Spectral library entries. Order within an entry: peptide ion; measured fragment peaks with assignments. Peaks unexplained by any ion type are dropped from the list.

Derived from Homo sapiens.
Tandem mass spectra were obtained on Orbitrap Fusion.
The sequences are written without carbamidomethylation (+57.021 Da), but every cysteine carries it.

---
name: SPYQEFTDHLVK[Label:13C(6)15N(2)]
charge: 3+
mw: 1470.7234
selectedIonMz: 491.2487
m_z: [120.0813, 136.0762, 137.1167, 155.1277, 157.0980, 185.0948, 251.1521, 252.6747, 254.1969, 258.1087, 292.1302, 367.2810, 467.2306, 504.3420, 518.2318, 554.2859, 619.3670, 720.4241, 867.4918, 996.5307, 1107.5703]
intensity: [74, 100, 30, 35, 56, 21, 16, 16, 20, 14, 23, 11, 12, 27, 14, 20, 14, 23, 21, 23, 14]
assignment: ["imm. F", "imm. Y", "y1-H2O", "y1", "a2", "b2", "int HL", "y4++", "y2", "int QE", "int YQ", "y3", "int TDHL", "y4", "int PYQE", "y9-NH3++", "y5", "y6", "y7", "y8", "y9-NH3"]
P(correct): 99%

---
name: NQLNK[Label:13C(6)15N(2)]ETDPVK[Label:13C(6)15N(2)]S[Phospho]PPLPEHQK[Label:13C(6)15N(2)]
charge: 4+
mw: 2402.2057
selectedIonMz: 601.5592
m_z: [137.1170, 213.0881, 226.0837, 243.1105, 267.1109, 283.1882, 323.6764, 333.2409, 356.1969, 364.1651, 420.2486, 477.2734, 492.2251, 511.7828, 549.2925, 552.2645, 579.8397, 646.3478, 677.9010, 725.3898, 726.8946, 951.4787, 953.5392, 1022.5660]
intensity: [31, 7, 17, 25, 11, 8, 19, 8, 7, 8, 20, 15, 9, 11, 9, 90, 8, 100, 8, 12, 12, 9, 20, 11]
assignment: ["y1-H2O", "int DP", "b2-NH3", "b2", "int EH", "y2", "y5++", "int PVK[Label:13C(6)15N(2)]", "b3", "int PEH", "y3", "y8++", "int PEHQ", "y9-H3PO4++", "y4", "y9-NH3++", "y10-H3PO4++", "y5", "y12-H3PO4++", "b13-H3PO4++", "y12++", "b8", "y8", "y9-H3PO4"]
P(correct): 99%

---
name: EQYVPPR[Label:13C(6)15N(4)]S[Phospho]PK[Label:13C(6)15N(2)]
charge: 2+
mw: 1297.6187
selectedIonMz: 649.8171
m_z: [136.0754, 137.1163, 155.1271, 240.0979, 241.0819, 252.1800, 258.1090, 341.2126, 390.2012, 403.1625, 421.1730, 681.4178, 761.3819, 779.3959, 878.4614, 943.5457, 1041.5323]
intensity: [49, 13, 6, 29, 8, 13, 39, 11, 14, 35, 26, 100, 15, 56, 5, 13, 7]
assignment: ["imm. Y", "y1-H2O", "y1", "b2-H2O", "b2-NH3", "y2", "b2", "y6-H3PO4++", "y6++", "b3-H2O", "b3", "y6-H3PO4", "y6-H2O", "y6", "y7", "y8-H3PO4", "y8"]
P(correct): 99%

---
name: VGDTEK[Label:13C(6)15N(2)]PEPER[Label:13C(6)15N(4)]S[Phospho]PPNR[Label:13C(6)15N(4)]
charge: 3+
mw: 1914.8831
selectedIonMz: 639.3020
m_z: [129.1020, 157.0971, 185.1270, 199.1078, 227.1028, 272.1239, 373.1727, 403.1451, 475.2652, 477.7545, 484.2063, 493.2763, 502.2164, 526.7447, 542.2783, 548.9314, 587.2720, 590.8024, 606.2847, 633.2988, 633.6315, 658.8582, 663.3273, 707.8438, 723.3763, 772.3614, 773.9061, 822.8963, 831.4194, 859.9257, 864.4195, 908.9170]
intensity: [25, 11, 15, 6, 8, 15, 6, 10, 6, 24, 8, 100, 9, 22, 6, 13, 9, 61, 40, 8, 14, 24, 25, 15, 21, 7, 15, 8, 13, 38, 9, 8]
assignment: ["a2", "b2", "y1", "int PE-CO", "int PE", "b3", "b4", "int GDTE", "y4-H2O", "y8-H3PO4++", "b5-H2O", "y4", "b5", "y8++", "y9-H3PO4++", "y13+++", "y14+++", "y10-H3PO4++", "y15+++", "parent-H2O+++", "parent-NH3+++", "y11-H3PO4++", "b12-H3PO4++", "y11++", "y12-H3PO4++", "y12++", "y13-H3PO4++", "y13++", "y14-H3PO4++", "y15-H3PO4++", "b8", "y15++"]
P(correct): 99%